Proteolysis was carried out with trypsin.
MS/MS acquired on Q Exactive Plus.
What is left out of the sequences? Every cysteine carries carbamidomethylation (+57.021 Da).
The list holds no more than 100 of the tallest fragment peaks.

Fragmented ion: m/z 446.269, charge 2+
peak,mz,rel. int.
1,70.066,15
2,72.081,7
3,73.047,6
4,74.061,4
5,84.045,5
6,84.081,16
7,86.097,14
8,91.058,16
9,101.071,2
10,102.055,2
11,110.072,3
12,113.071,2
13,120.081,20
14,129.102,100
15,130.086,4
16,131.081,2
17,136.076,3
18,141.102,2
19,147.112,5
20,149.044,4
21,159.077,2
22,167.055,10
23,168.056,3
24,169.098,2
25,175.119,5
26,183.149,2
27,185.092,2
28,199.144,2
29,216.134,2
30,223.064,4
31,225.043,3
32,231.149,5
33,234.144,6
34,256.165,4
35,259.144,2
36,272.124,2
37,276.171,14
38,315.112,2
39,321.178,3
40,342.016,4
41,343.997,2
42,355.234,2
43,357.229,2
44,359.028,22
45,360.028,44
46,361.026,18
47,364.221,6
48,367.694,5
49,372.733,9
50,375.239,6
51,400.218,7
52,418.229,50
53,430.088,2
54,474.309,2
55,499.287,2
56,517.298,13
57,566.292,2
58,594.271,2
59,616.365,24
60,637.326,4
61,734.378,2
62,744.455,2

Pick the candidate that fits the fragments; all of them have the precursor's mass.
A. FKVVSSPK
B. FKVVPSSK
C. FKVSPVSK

Best fit: B

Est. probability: 99%
Assigned peaks: [(70.066, "imm P"), (72.081, "imm V"), (84.081, "imm K-NH3"), (120.081, "imm F"), (129.102, "y(1)-H2O"), (130.086, "y(1)-NH3"), (147.112, "y(1)"), (216.134, "y(2)-H2O"), (234.144, "y(2)"), (259.144, "b(2)-NH3"), (272.124, "internal-PSS"), (276.171, "b(2)"), (321.178, "y(3)"), (357.229, "b(3)-H2O"), (364.221, "y(7)-NH3²⁺"), (372.733, "y(7)²⁺"), (375.239, "b(3)"), (400.218, "y(4)-H2O"), (418.229, "y(4)"), (474.309, "b(4)"), (499.287, "y(5)-H2O"), (517.298, "y(5)"), (616.365, "y(6)"), (744.455, "y(7)")]